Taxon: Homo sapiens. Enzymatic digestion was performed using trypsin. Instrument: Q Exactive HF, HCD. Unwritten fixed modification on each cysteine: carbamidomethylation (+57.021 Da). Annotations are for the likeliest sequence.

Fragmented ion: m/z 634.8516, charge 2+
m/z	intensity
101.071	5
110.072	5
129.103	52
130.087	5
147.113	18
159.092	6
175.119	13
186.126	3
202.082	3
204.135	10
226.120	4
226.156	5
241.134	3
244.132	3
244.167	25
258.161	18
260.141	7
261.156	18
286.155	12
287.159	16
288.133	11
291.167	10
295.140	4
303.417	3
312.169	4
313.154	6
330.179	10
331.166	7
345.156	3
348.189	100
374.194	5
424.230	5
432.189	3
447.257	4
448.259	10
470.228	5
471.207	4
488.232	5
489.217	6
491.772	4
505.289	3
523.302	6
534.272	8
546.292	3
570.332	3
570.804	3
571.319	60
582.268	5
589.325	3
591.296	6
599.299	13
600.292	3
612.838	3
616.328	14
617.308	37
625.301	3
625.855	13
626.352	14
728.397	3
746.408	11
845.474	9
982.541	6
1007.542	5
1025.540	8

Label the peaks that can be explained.
ion	m/z
imm. H	110.072
y1-H2O+	129.103
y1-NH3+	130.087
y1+	147.113
y2-H2O+	226.156
y2+	244.167
b4+	424.230
y10++	491.772
b5-H2O+	505.289
b5+	523.302
y6+	546.292
y12++	570.804
parent-H2O++	625.855
parent-H2O++ iso1	626.352
y8-H2O+	728.397
y8+	746.408
y9+	845.474
y10+	982.541
b11-H2O+	1007.542
b11+	1025.540

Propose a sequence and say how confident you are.
KSAHVTVSGGTPK
Confidence in the match: firm, 99%
Also possible: none close

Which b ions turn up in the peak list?
b4, b5 and b11.

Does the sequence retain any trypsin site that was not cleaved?
The number of missed sites is 1: after K1.